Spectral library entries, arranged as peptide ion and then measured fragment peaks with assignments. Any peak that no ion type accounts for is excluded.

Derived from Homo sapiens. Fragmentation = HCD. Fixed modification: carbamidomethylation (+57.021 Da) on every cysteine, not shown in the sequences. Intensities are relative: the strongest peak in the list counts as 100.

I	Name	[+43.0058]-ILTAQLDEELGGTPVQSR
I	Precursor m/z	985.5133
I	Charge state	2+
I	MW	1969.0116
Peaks
    pk 129.102 19 (a1)
    pk 157.097 22 (b1)
    pk 173.092 19 (internal TA)
    pk 175.119 32 (y1)
    pk 197.128 10 (internal PV)
    pk 200.103 10 (internal AQ)
    pk 215.138 10 (internal LT)
    pk 262.152 18 (y2)
    pk 270.181 29 (b2)
    pk 301.150 31 (internal TAQ)
    pk 353.218 42 (b3-H2O)
    pk 357.178 13 (internal QLD)
    pk 371.229 27 (b3)
    pk 390.209 28 (y3)
    pk 414.236 17 (internal LTAQ)
    pk 424.255 45 (b4-H2O)
    pk 442.268 13 (b4)
    pk 489.282 11 (y4)
    pk 569.307 37 (y5-NH3)
    pk 570.326 10 (b5)
    pk 586.332 100 (y5)
    pk 687.383 15 (y6)
    pk 744.400 32 (y7)
    pk 783.419 7 (y8-H2O)
    pk 801.420 66 (y8)
    pk 914.505 38 (y9)
    pk 1025.548 10 (y10-H2O)
    pk 1043.543 23 (y10)
    pk 1154.596 17 (y11-H2O)
    pk 1172.608 22 (y11)
    pk 1269.628 16 (y12-H2O)
    pk 1287.617 63 (y12)
    pk 1400.697 46 (y13)
    pk 1511.750 11 (y14-NH3)
    pk 1528.784 22 (y14)
    pk 1599.824 17 (y15)
    pk 1700.866 10 (y16)
END
ID confidence: 99%

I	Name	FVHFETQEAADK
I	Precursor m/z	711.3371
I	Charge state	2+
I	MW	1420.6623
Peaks
    pk 101.071 6 (imm(Q))
    pk 102.055 6 (imm(E))
    pk 110.071 72 (imm(H))
    pk 120.081 19 (imm(F))
    pk 129.102 17 (y1-H2O)
    pk 130.086 5 (y1-NH3)
    pk 147.113 12 (y1)
    pk 219.149 16 (a2)
    pk 237.134 4 (internal VH)
    pk 257.139 5 (internal HF-CO)
    pk 262.139 14 (y2)
    pk 285.135 12 (internal HF)
    pk 333.177 15 (y3)
    pk 384.203 43 (b3)
    pk 404.212 12 (y4)
    pk 414.177 3 (internal HFE)
    pk 531.270 4 (b4)
    pk 533.262 4 (y5)
    pk 579.261 10 (y10-H2O++)
    pk 588.270 100 (y10++)
    pk 637.796 4 (y11++)
    pk 661.307 4 (y6)
    pk 702.332 3 (p-H2O++)
    pk 762.354 13 (y7)
    pk 891.408 26 (y8)
    pk 1018.461 7 (b8)
    pk 1038.472 59 (y9)
    pk 1175.541 21 (y10)
END
ID confidence: 99%

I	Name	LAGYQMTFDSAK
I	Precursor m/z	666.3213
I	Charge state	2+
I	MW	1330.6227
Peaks
    pk 120.081 25 (imm(F))
    pk 129.103 18 (y1-H2O)
    pk 130.087 10 (y1-NH3)
    pk 136.076 100 (imm(Y))
    pk 147.113 20 (y1)
    pk 157.134 83 (a2)
    pk 185.129 73 (b2)
    pk 193.098 43 (internal GY-CO)
    pk 200.140 7 (y2-H2O)
    pk 218.150 9 (y2)
    pk 221.093 15 (internal GY)
    pk 242.150 48 (b3)
    pk 292.130 21 (internal YQ)
    pk 305.183 27 (y3)
    pk 349.151 17 (internal GYQ)
    pk 420.211 20 (y4)
    pk 567.279 27 (y5)
    pk 668.326 50 (y6)
    pk 799.367 80 (y7)
    pk 910.399 45 (y8-NH3)
    pk 927.426 42 (y8)
    pk 1090.491 10 (y9)
    pk 1147.510 62 (y10)
    pk 1218.550 23 (y11)
END
ID confidence: 99%

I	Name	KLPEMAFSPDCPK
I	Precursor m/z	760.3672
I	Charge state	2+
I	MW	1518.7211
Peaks
    pk 129.102 100 (y1-H2O)
    pk 147.113 10 (y1)
    pk 199.108 35 (internal PE-CO)
    pk 224.176 8 (b2-H2O)
    pk 226.155 8 (y2-H2O)
    pk 227.103 67 (internal PE)
    pk 242.186 14 (b2)
    pk 244.165 34 (y2)
    pk 340.186 6 (internal LPE)
    pk 358.143 34 (internal PEM)
    pk 373.118 14 (internal PDC)
    pk 404.196 28 (y3)
    pk 429.179 26 (internal PEMA)
    pk 460.148 10 (internal SPDC)
    pk 576.249 6 (internal PEMAF)
    pk 616.276 72 (y5)
    pk 630.773 6 (y11-H2O++)
    pk 639.777 20 (y11++)
    pk 663.281 6 (internal PEMAFS)
    pk 703.307 47 (y6)
    pk 850.376 42 (y7)
    pk 921.414 46 (y8)
    pk 1052.453 57 (y9)
    pk 1163.486 7 (y10-H2O)
    pk 1181.496 23 (y10)
    pk 1278.548 61 (y11)
END
ID confidence: 99%

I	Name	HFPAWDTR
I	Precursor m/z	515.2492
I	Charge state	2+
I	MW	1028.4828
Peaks
    pk 110.071 29 (imm(H))
    pk 120.081 15 (imm(F))
    pk 159.091 7 (imm(W))
    pk 175.119 22 (y1)
    pk 257.139 53 (a2)
    pk 259.140 3 (y2-NH3)
    pk 276.166 55 (y2)
    pk 285.134 55 (b2)
    pk 373.184 4 (y6++)
    pk 391.192 3 (y3)
    pk 446.718 3 (y7++)
    pk 470.202 14 (internal PAWD)
    pk 577.277 7 (y4)
    pk 648.308 8 (y5)
    pk 728.341 2 (y6-NH3)
    pk 745.361 100 (y6)
    pk 754.325 3 (b6)
    pk 892.420 12 (y7)
END
ID confidence: 99%